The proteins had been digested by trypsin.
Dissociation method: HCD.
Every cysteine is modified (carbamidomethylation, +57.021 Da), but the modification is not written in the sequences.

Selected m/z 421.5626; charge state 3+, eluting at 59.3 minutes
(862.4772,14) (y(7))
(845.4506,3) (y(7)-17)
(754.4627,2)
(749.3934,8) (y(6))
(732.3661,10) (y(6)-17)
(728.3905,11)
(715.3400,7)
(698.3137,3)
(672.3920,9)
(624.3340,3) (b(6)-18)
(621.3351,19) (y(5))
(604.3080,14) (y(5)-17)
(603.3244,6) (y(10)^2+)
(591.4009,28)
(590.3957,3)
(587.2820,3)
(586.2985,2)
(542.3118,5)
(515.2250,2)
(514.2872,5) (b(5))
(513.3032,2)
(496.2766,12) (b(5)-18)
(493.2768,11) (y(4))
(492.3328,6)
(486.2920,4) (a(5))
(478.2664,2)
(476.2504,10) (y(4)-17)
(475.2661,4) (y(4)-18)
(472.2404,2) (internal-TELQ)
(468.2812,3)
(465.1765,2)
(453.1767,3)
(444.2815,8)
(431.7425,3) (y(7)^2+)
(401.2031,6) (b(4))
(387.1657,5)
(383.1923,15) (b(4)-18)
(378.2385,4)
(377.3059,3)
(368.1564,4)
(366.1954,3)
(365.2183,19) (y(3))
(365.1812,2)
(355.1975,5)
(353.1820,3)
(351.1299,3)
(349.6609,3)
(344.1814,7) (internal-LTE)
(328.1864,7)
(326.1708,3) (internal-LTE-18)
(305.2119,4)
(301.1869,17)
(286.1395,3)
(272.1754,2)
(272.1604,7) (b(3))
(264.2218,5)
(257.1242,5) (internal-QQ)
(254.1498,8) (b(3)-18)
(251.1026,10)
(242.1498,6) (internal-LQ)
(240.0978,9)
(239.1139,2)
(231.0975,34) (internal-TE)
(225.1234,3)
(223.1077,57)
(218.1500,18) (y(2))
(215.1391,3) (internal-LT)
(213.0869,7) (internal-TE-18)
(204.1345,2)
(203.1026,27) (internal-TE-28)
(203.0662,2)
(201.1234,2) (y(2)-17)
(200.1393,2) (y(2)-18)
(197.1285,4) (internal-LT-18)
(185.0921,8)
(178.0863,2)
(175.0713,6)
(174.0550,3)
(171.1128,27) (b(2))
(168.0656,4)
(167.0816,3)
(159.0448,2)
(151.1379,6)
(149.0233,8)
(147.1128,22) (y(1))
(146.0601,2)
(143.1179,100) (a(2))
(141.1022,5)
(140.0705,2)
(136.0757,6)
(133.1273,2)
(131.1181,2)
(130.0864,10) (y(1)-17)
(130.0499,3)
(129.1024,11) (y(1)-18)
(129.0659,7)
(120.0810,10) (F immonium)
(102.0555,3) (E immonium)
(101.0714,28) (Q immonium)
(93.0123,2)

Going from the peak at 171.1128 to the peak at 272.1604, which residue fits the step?
Between the peaks lies a gap of 101.0476, matching threonine (T), for which the residue mass is 101.0477.

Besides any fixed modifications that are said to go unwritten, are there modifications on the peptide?
Negative.

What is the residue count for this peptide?
Peptide length = 11 residues.

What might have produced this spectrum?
{"GLTELQQQFAK": "very high, 99%"}

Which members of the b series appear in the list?
b2, b3, b4 and b5.

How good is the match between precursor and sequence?
Compared with the calculated m/z (421.5628), the error amounts to -0.5 ppm.